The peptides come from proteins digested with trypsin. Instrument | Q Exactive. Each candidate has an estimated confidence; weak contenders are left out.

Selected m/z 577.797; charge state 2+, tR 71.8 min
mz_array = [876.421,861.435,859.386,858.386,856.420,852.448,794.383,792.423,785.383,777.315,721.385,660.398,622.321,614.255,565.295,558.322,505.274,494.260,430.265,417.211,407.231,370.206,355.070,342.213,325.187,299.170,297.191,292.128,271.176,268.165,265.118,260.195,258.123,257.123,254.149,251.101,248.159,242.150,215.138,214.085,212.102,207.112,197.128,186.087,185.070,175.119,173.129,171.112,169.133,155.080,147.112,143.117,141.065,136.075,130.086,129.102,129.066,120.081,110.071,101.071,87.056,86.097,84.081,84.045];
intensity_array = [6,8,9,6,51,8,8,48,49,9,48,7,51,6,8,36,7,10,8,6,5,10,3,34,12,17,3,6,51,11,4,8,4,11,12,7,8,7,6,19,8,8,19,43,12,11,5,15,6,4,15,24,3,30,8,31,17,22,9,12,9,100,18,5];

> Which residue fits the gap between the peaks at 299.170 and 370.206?
Delta = 71.036; match: alanine (A) (residue mass 71.037).

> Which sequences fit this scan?
1. GAGLAYGASM(+15.99)LK	0.99

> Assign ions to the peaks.
immonium K-NH3 84.081; immonium L/I 86.097; a2 101.071; b2 129.066; y1-H2O 129.102; y1-NH3 130.086; immonium Y 136.075; internal GL-CO 143.117; y1 147.112; internal GL 171.112; b3 186.087; internal AGL 242.150; y2 260.195; a4 271.176; internal AYG 292.128; b4 299.170; a5 342.213; b5 370.206; y3 407.231; y4-CH4SO 430.265; y4 494.260; y6-CH4SO 558.322; y5 565.295; y6 622.321; y7-CH4SO 721.385; y7 785.383; y8-CH4SO 792.423; y8 856.420

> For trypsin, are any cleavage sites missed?
No site was missed.

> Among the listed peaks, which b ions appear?
b2, b3, b4 and b5.